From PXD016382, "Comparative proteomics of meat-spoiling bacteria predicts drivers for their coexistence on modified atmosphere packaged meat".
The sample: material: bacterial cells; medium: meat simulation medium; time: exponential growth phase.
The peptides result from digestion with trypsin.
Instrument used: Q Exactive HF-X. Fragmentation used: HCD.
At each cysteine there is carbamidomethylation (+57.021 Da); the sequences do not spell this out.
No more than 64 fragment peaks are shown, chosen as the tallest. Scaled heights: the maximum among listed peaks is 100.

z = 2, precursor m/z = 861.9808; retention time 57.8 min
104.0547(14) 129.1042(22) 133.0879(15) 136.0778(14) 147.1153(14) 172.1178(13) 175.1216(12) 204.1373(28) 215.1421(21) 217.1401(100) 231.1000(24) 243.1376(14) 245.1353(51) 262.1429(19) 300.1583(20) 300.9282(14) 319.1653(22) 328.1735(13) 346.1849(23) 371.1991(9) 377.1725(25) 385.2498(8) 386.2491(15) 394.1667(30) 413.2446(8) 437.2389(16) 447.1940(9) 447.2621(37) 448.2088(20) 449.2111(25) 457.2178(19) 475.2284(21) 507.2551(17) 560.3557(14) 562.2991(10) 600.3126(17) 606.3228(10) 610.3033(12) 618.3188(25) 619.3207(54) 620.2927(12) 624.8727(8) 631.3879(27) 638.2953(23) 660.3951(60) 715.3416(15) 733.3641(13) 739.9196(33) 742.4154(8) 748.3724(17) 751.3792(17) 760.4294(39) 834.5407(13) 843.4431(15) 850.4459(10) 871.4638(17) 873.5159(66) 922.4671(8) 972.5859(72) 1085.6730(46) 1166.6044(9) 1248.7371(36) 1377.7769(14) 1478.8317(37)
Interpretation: MITEYLVLEAIKDGK, confident, 99%
PTMs: none
Chemical formula: C78H131N17O24S
Theoretical neutral mass: 1721.9274 Da
Explained intensity: 65%
Bonds covered: 12 of 14
Organism: Carnobacterium divergens
Order taken from the database: M1-I2, A10-I11
Fragment matches: {"immonium M": 104.05, "y1-18": 129.10, "immonium Y": 136.08, "y1": 147.12, "y2": 204.14, "internal IT": 215.14, "a2": 217.14, "internal TE": 231.10, "internal LE": 243.14, "b2": 245.14, "y3": 319.17, "b3-18": 328.17, "b3": 346.18, "internal TEY": 394.17, "internal VLEA": 413.24, "y4": 447.26, "b4-18": 457.22, "b4": 475.23, "internal ITEY": 507.26, "a5": 610.30, "y11^2": 624.87, "y6": 631.39, "b5": 638.30, "b6-18": 733.36, "y13^2": 739.92, "y7-18": 742.42, "b6": 751.38, "y7": 760.43, "b7": 850.45, "y8": 873.52, "y9": 972.59, "y10": 1085.67, "y11": 1248.74, "y12": 1377.78, "y13": 1478.83}